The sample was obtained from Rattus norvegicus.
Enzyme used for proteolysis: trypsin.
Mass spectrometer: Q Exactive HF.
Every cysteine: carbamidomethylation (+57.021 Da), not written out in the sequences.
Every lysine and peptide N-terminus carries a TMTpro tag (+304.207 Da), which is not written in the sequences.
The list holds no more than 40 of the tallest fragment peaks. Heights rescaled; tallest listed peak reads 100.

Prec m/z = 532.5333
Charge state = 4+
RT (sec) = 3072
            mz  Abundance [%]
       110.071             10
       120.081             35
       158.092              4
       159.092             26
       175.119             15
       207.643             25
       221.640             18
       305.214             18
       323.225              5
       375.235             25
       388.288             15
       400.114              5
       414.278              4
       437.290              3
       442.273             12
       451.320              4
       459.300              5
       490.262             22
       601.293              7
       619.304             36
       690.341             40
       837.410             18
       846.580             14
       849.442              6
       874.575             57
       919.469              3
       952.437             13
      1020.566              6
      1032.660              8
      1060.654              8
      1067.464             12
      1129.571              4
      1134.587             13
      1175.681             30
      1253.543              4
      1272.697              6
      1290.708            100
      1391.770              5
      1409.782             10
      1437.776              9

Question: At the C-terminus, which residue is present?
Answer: Arginine, written R.

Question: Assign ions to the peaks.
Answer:
| m/z | ion |
|---|---|
| 175.119 | y1 +R |
| 375.235 | y3 +SL |
| 490.262 | y4 +D |
| 619.304 | y5 +E |
| 690.341 | y6 +A |
| 837.410 | y7 +F |
| 952.437 | y8 +D |
| 1067.464 | y9 +N[+0.9840] |
| 1253.543 | y10 +W |
| 442.273 | b1 +H |
| 221.640 | b1²⁺ |
| 874.575 | b2 +K |
| 1060.654 | b3 +W |
| 1175.681 | b4 +N[+0.9840] |
| 1290.708 | b5 +D |
| 1437.776 | b6 +F |
| 158.092 | y1-NH3 |
| 601.293 | y5-H2O |
| 1272.697 | b5-H2O |
| 414.278 | a1 |
| 846.580 | a2 |
| 1032.660 | a3 |
| 1409.782 | a6 |
| 849.442 | internal KWN[+0.9840]D |
| 110.071 | immonium H |
| 120.081 | immonium F |
| 159.092 | immonium W |
| 305.214 | intact tag |

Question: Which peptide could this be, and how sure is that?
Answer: HKWN[+0.9840]DFAEDSLR, high, 99%

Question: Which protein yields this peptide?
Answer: Dynamin-like GTPase OPA1, mitochondrial (Opa1, Q2TA68), residues 712 to 723.